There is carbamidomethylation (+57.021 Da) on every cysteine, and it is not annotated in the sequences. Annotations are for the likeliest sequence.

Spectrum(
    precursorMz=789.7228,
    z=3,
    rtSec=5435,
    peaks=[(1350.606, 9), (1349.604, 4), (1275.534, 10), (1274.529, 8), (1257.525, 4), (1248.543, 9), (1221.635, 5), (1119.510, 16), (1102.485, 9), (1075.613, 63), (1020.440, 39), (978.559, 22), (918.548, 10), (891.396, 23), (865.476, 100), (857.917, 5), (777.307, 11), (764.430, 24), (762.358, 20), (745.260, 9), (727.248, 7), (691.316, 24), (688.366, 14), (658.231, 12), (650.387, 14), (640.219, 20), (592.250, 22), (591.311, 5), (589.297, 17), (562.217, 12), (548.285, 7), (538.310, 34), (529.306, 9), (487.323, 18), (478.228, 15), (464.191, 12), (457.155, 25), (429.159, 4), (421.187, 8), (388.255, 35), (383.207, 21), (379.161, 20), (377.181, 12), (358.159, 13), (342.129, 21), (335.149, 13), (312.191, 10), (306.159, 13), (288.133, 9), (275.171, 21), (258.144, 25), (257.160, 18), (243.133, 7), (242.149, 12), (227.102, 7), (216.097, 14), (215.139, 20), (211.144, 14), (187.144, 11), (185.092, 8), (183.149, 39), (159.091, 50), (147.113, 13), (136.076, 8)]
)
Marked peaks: y1 +K 147.113 | y2 +Q 275.171 | y3 +I 388.255 | y4 +V 487.323 | y5 +Y 650.387 | y6 +N 764.430 | y7 +T 865.476 | y8 +I 978.559 | y9 +P 1075.613 | y9 2+ 538.310 | b2 +LT 215.139 | b4 +WF 548.285 | y2-H2O 257.160 | y2-NH3 258.144 | y9-H2O 2+ 529.306 | y16-H2O 2+ 857.917 | b3-H2O 383.207 | b12-H2O 1274.529 | a2 187.144 | int(PI-CO) 183.149 | int(SP) 185.092 | int(PI) 211.144 | int(TN) 216.097 | int(PE) 227.102 | int(IQ) 242.149 | int(TW) 288.133 | int(PIT) 312.191 | int(PED) 342.129 | int(NYV) 377.181 | int(TNY) 379.161 | int(WFS) 421.187 | int(SPED) 429.159 | int(PEDD) 457.155 | int(TNYV) 478.228 | int(PITNY) 589.297 | int(PITNYV) 688.366 | immonium Y 136.076 | immonium W 159.091 | b12-H2O iso1 1275.534
Possible sequences:
- LTWFSPEDDGGSPITNYVIQK, 99%
Modified residues: none | Formula: C108H159N25O35 | Error: +1.5 ppm | Matched intensity: 71% | Bond coverage: 11 of 20 | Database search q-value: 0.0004 | Organism: Mus musculus | Residues whose order the peaks leave open: L1-T2, W3-F4, S5-S12
Likely interfering peptide: M(ox)DADLSQLQTEVEEAVQECR, charge 3, m/z 789.69; its peaks: y2 335.149 | y3 464.191 | b5 562.217 | y4 592.250 | y5 691.316 | y6 762.358 | b7 777.307 | y7 891.396 | y8 1020.440 | y9 1119.510 | b11 1248.543 | y11 1349.604

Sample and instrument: This one is from Mus musculus. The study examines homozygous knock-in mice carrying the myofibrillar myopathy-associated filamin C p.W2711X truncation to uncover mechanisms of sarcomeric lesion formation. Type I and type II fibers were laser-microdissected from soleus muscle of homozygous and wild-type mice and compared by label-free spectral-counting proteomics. Experimental condition: material: soleus muscle fiber sarcoplasm, laser-microdissected; extract: tryptic digest. Protease for the digest: trypsin. MS/MS acquired on Q Exactive.